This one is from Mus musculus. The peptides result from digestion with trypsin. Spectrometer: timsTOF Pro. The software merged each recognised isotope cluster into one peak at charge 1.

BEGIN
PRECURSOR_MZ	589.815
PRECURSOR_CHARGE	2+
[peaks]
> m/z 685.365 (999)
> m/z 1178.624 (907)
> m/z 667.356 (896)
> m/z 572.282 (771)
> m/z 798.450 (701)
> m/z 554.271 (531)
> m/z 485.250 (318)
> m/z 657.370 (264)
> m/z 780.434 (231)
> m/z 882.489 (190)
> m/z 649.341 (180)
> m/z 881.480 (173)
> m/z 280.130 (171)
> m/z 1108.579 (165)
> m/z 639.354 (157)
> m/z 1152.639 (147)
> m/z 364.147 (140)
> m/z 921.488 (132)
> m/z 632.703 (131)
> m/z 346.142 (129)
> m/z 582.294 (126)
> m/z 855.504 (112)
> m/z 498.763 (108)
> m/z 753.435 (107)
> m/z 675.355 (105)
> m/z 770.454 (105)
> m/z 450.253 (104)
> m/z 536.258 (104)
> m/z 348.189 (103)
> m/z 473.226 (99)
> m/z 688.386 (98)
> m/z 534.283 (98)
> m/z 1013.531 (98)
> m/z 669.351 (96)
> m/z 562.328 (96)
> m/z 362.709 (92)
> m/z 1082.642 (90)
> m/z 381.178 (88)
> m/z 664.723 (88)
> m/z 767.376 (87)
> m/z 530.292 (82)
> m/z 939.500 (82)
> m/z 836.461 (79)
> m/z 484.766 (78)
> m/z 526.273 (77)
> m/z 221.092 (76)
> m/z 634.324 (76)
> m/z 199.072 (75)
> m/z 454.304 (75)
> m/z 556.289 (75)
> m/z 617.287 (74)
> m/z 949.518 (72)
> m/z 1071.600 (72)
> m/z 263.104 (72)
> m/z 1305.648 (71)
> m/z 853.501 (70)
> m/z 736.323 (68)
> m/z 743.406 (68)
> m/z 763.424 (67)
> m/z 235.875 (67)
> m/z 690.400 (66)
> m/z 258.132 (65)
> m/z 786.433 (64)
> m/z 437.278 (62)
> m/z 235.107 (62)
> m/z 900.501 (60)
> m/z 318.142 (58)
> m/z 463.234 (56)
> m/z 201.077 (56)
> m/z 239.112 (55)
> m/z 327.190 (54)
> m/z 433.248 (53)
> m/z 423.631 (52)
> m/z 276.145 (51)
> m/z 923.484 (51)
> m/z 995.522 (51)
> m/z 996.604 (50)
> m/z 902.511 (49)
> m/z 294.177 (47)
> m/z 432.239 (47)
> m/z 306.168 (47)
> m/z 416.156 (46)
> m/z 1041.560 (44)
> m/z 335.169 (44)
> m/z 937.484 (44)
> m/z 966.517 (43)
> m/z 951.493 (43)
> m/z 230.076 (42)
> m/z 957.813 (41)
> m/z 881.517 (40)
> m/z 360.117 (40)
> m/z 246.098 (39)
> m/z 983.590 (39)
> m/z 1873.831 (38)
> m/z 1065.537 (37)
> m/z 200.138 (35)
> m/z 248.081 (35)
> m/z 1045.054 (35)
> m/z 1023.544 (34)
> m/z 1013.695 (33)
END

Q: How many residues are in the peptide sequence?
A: 10 amino acid residues.

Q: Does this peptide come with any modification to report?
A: Nope.

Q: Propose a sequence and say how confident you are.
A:
* HTVFSIITNF | near certain, 99%

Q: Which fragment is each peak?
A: int FS 235.107, b2 239.112, y2-17 263.104, y2 280.130, int TVF 348.189, y3-17 364.147, y3 381.178, b8(2+) 450.253, b4 485.250, b9-17(2+) 498.763, b5-18 554.271, b5 572.282, a6 657.370, b6-18 667.356, b6 685.365, a7 770.454, b7-18 780.434, b7 798.450, b8-18 881.480, b8-18 13C 882.489, y8-17 923.484, b9-18 995.522, b9 1013.531, y9-18 1023.544, y9 1041.560, prec 1178.624

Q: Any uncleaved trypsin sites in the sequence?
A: No site was missed.

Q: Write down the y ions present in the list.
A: y2, y3 and y9.